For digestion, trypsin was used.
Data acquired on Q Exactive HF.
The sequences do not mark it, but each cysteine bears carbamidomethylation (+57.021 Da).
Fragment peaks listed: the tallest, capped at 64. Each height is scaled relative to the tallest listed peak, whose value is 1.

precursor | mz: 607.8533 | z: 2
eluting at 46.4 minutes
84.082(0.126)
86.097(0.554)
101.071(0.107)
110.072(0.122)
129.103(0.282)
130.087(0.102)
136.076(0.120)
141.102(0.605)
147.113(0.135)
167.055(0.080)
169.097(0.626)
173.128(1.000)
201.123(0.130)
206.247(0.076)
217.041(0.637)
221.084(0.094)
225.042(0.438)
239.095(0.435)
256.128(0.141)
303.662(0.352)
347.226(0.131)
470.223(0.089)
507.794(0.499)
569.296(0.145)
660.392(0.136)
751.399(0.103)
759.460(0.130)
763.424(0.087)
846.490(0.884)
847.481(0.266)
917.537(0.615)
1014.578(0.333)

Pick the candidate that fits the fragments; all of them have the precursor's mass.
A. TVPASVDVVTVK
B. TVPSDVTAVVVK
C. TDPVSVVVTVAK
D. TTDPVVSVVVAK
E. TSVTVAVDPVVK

A.

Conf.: 0.99
Assigned peaks: 147.11 [y1], 347.23 [y3], 660.39 [y6], 759.46 [y7], 846.49 [y8], 917.54 [y9], 1014.58 [y10], 507.79 [y10^2+], 201.12 [b2], 129.10 [y1-H2O], 130.09 [y1-NH3], 751.40 [b8-H2O], 173.13 [a2], 141.10 [int(PA-CO)], 169.10 [int(PA)], 256.13 [int(PAS)], 470.22 [int(PASVD)], 569.30 [int(PASVDV)], 84.08 [immonium K-NH3]